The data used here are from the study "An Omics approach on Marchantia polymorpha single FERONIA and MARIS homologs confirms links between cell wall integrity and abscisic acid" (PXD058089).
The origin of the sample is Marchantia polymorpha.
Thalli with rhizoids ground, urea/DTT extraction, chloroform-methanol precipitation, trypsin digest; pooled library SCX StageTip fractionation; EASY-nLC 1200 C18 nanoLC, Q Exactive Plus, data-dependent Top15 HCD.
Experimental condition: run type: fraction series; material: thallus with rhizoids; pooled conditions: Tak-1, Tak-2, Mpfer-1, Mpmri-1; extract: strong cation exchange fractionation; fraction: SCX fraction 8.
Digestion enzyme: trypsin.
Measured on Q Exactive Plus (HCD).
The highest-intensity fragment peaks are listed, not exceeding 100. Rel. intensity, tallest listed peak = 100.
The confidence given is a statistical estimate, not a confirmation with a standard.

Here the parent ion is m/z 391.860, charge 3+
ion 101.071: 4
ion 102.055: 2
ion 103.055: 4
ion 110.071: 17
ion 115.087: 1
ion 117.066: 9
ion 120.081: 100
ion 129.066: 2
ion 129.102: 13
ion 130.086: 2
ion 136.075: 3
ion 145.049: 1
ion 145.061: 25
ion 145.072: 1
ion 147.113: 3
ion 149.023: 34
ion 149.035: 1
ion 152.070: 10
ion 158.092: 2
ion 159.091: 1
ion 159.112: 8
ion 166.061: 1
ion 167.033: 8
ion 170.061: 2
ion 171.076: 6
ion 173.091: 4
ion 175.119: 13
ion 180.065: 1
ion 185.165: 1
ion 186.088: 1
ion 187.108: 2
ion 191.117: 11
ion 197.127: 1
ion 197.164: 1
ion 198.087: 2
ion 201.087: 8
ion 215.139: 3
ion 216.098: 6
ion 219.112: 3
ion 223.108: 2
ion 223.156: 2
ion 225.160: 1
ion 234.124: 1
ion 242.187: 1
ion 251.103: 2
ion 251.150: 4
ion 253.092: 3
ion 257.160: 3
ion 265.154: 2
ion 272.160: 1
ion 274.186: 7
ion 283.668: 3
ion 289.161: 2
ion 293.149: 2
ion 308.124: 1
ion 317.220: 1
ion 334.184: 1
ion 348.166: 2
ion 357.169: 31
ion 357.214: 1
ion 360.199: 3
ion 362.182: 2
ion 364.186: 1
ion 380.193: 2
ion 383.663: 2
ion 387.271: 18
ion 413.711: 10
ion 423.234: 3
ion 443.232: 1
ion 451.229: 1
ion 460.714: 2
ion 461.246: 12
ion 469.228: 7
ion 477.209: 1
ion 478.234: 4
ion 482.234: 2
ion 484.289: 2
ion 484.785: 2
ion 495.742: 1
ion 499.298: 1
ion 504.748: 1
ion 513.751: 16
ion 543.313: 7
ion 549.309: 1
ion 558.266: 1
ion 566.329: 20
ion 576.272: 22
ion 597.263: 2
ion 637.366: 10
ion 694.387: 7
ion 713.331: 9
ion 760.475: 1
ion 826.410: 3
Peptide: FAELHDTANR
Est. probability: 99%
Modifications: none
Molecular formula: C50H76N16O17
Calculated monoisotopic mass: 1172.5574 Da
Matched intensity: 52%
Bond coverage: 9 of 9
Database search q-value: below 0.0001
Taxon: Marchantia polymorpha
Observed mass: 1172.558 Da
Order not shown by the fragments: none
Matched peaks:
175.119 → y1
289.161 → y2
360.199 → y3
576.272 → y5
826.410 → y7
413.711 → y7²⁺
478.234 → y8²⁺
513.751 → y9²⁺
219.112 → b2
461.246 → b4
713.331 → b6
357.169 → b6²⁺
158.092 → y1-NH3
558.266 → y5-H2O
469.228 → y8-H2O²⁺
504.748 → y9-H2O²⁺
443.232 → b4-H2O
348.166 → b6-H2O²⁺
191.117 → a2
173.091 → internal-TA
186.088 → internal-AN
201.087 → internal-AE
223.156 → internal-LH-CO
251.150 → internal-LH
253.092 → internal-HD
362.182 → internal-ELH-H2O
380.193 → internal-ELH
451.229 → internal-AELH
102.055 → E immonium
110.071 → H immonium
120.081 → F immonium